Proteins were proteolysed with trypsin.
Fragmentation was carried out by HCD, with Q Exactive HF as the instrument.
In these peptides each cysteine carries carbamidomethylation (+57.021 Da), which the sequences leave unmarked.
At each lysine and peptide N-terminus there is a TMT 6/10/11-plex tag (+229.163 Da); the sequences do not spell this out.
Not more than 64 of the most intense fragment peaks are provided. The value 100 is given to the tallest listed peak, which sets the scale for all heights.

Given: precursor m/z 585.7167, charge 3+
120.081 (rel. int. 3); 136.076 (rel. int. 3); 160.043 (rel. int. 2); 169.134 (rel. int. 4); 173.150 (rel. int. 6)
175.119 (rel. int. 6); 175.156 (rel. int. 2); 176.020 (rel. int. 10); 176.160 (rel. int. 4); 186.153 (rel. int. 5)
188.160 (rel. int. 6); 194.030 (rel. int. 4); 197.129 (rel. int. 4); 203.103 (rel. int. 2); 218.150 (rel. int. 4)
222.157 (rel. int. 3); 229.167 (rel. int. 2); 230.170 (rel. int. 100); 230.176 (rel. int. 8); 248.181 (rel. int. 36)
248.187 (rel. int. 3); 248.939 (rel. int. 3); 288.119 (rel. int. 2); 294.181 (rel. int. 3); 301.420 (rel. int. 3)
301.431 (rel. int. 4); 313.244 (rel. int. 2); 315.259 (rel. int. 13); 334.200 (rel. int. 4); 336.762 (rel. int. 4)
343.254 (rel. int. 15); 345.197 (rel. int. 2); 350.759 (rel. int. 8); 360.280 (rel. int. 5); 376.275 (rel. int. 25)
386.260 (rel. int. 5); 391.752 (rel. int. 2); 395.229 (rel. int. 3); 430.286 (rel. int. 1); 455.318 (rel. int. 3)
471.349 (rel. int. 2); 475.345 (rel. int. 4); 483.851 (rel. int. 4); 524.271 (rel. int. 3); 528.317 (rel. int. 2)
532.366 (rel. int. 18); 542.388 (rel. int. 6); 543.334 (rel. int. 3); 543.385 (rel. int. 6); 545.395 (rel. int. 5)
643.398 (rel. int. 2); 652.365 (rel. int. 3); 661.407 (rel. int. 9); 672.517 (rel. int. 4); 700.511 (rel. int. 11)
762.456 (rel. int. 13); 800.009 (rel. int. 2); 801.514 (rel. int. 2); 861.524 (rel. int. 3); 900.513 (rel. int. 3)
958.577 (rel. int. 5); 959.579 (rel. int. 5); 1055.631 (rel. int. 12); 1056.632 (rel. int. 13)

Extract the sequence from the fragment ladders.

From precursor m/z 585.7167 and charge 3+, the neutral mass comes to 1754.128 Da.

y series, C-terminal residue first, counted from water plus a proton (19.018):
y1 376.275: +357.257 = K(+229.16)
y2 475.345: +99.070 = V
y3 532.366: +57.021 = G
y4 661.407: +129.041 = E
y5 762.456: +101.049 = T
y6 861.524: +99.068 = V
y7 958.577: +97.053 = P
y8 1055.631: +97.054 = P
Difference between MH+ and the last y ion: 699.50 = a mass that would fit K(+229.16) + L/I, after taking off the terminal +229.16

From a start of one proton (1.007), the b ions read from the N-terminal end:
b1 343.254: +342.247 = L/I with the terminal +229.16
b2 700.511: +357.257 = K(+229.16)

The peptide assignment is LKPPVTEGVK, for which the calculated mass is 1754.127 Da. These steps cannot tell L from I.

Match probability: 99%
Annotated peaks: 376.275: y1, 475.345: y2, 532.366: y3, 661.407: y4, 762.456: y5, 861.524: y6, 958.577: y7, 1055.631: y8, 528.317: y8^2+, 343.254: b1, 700.511: b2, 350.759: b2^2+, 643.398: y4-H2O, 315.259: a1, 672.517: a2, 288.119: int. TEG, 294.181: int. PPV, 395.229: int. PPVT, 524.271: int. PPVTE, 230.170: tag ion, 959.579: y7 isotope, 1056.632: y8 isotope